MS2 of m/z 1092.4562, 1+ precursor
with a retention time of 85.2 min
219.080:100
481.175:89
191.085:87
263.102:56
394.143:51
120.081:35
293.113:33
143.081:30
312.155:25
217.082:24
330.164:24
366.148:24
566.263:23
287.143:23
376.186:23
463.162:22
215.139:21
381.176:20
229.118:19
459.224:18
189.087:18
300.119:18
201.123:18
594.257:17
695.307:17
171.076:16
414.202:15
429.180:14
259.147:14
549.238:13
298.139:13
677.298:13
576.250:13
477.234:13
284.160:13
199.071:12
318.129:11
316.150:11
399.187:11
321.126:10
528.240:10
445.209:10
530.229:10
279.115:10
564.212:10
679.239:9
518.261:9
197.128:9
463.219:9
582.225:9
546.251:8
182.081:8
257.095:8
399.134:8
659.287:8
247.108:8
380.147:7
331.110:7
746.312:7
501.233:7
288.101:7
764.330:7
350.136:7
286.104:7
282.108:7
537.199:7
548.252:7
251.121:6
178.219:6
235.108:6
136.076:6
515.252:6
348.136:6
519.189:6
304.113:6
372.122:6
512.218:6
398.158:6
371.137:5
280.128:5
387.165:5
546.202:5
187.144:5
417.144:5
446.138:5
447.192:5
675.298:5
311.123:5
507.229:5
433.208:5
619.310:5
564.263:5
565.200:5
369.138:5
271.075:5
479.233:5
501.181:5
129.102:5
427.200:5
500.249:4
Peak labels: b2 at 219.080, b4 at 481.175, a2 at 191.085, int MFD at 394.143, immonium F at 120.081, y2-H2O at 293.113, int DLT-H2O at 312.155, int DLT at 330.164, b3 at 366.148, a5 at 566.263, int FDL at 376.186, b4-H2O at 463.162, int TSE-H2O at 300.119, b5 at 594.257, b6 at 695.307, b6-H2O at 677.298, b5-H2O at 576.250, int FDLT at 477.234, int TSE at 318.129, y1 at 182.081, y3-H2O at 380.147, b7-H2O at 764.330, immonium Y at 136.076, y3 at 398.158, y2 at 311.123, int MFDL at 507.229
Interpretation: SMFDLTSEY
Assignment confidence: 0.99
Molecular formula: C48H69N9O18S
Intensity explained: 48%
Bonds covered: 7 of 8
Protein match: Dedicator of cytokinesis protein 8 (DOCK8, Q8NF50)
Position in protein: 1145-1153
Residues whose order the peaks leave open: S1-M2

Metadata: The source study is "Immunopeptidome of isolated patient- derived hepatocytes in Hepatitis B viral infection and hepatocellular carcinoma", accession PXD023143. Organism(s): Homo sapiens. Recorded for this sample: extract: HLA-I bound peptides (immunoprecipitation). The peptides were measured without protease digestion. Instrument = Orbitrap Fusion Lumos; fragmentation = HCD.